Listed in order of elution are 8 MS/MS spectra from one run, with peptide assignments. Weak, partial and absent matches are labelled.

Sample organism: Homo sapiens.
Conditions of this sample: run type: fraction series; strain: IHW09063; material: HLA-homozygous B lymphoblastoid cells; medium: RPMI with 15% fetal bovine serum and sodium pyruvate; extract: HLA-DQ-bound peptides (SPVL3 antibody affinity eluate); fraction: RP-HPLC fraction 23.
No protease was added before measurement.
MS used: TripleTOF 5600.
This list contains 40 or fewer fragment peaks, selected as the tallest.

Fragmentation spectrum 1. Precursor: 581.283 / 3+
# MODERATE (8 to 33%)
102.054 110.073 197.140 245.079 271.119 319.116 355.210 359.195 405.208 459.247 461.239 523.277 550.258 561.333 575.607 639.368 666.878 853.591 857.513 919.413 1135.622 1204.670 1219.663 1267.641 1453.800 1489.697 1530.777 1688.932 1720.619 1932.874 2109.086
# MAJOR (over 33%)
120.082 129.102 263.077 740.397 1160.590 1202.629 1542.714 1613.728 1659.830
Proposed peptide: KALTFMKDHFLM[Oxidation]DE 75%
Peak assignments:
263.08 → y2
1542.71 → y12
120.08 → F immonium
1613.73 → y13
1202.63 → b10-17
740.40 → b12^2
666.88 → b11^2
575.61 → precursor-17^3
561.33 → b5
1530.78 → b13-64
1219.66 → b10
102.05 → E immonium
110.07 → H immonium
459.25 → b8-18^2
245.08 → y2-18

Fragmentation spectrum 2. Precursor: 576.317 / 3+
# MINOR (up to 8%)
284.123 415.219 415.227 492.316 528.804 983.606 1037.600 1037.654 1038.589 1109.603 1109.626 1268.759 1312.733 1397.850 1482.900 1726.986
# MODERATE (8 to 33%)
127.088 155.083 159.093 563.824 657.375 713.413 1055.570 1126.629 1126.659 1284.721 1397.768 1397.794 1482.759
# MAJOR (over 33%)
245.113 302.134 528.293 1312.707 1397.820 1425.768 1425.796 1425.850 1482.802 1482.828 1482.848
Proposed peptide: IGRSVRGTLDAWIGPE 90%
Peak assignments:
1482.83 → b14
245.11 → y2
1425.80 → b13
1312.71 → b12
302.13 → y3
528.29 → b10^2
713.41 → b13^2
1397.79 → a13
1284.72 → a12
155.08 → int(GP)
563.82 → b11^2
159.09 → W immonium
127.09 → int(GP-28)
1126.63 → b11
1037.60 → b10-18
415.22 → y4
1109.60 → b11-17
1038.59 → b10-18 M+1
528.80 → b10^2 M+1
284.12 → y3-18

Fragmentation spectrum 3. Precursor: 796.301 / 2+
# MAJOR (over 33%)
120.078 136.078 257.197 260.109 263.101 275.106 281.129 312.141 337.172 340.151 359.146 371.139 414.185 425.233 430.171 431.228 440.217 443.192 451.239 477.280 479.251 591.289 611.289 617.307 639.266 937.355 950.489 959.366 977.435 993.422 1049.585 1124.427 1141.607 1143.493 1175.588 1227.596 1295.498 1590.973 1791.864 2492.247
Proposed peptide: no peptide assigned

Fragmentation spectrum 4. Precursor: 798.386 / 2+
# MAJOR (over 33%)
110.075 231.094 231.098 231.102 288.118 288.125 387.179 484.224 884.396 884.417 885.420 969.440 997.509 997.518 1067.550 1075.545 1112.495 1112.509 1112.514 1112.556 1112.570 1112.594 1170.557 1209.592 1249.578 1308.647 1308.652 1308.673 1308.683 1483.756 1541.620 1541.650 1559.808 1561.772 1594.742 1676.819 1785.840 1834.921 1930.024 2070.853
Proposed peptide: GPHNYCVILDPVGPD 90%
Peak assignments:
231.10 → y2
1112.51 → b10
288.12 → y3
997.51 → b9
1308.65 → b12
484.22 → y5
1209.59 → b11
885.42 → b8 M+1
884.42 → b8
387.18 → y4

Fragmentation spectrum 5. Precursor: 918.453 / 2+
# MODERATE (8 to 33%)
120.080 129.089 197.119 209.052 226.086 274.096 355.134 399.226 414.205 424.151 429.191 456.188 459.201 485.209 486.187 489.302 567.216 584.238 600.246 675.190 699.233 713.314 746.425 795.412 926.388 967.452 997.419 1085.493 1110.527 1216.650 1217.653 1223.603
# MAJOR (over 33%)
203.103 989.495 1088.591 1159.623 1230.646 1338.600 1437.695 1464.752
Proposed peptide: NQESFAAVQDWATQIK 99%
Peak assignments:
1159.62 → y10
1464.75 → y13
1230.65 → y11
1088.59 → y9
989.50 → y8
226.09 → b2-17
459.20 → b4
746.43 → y6
355.13 → b3-17
120.08 → F immonium
489.30 → y4
414.21 → int(AVQD)

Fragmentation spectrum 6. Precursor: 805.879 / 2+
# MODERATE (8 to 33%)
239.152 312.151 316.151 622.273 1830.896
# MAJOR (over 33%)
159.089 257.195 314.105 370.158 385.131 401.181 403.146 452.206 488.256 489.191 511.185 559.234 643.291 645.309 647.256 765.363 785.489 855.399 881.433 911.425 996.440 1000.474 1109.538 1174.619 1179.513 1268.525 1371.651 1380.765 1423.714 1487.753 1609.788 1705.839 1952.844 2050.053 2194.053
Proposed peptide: DSEAVLDYVMTRPD 90%
Peak assignments:
881.43 → y7
996.44 → y8
1109.54 → y9
403.15 → b4
314.11 → b3-18
488.26 → y4
385.13 → b4-18
370.16 → y3-17

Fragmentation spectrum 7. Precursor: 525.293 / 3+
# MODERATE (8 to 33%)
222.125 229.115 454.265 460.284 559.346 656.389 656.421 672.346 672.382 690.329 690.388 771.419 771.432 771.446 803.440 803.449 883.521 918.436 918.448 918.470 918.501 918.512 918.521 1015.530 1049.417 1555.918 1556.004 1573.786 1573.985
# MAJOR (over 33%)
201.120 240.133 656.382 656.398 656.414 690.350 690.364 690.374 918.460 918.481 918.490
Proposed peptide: DLFRGTLDPVEKAL 90%
Peak assignments:
656.40 → y6
690.35 → b6
201.12 → a2
918.47 → b8
460.28 → y4
559.35 → y5
803.44 → b7
771.42 → y7
672.35 → b6-18
1015.53 → b9
229.12 → b2
454.27 → int(PVEK)
222.13 → y4-17^2

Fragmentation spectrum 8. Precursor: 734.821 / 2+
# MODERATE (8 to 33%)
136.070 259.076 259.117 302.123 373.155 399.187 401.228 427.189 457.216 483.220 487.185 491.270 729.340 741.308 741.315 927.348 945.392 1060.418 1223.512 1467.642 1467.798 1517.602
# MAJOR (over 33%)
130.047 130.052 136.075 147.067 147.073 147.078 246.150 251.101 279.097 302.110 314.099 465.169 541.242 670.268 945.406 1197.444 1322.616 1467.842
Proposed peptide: EDSLQDAWDYVQ 90%
Peak assignments:
147.08 → y1
130.05 → y1-17
314.10 → b3-18
670.27 → b6-18
246.15 → y2
1322.62 → b11
136.08 → Y immonium
427.19 → b4-18
1060.42 → b9
1223.51 → b10
373.16 → int(DAW)
945.39 → b8
741.31 → b7-18
927.35 → b8-18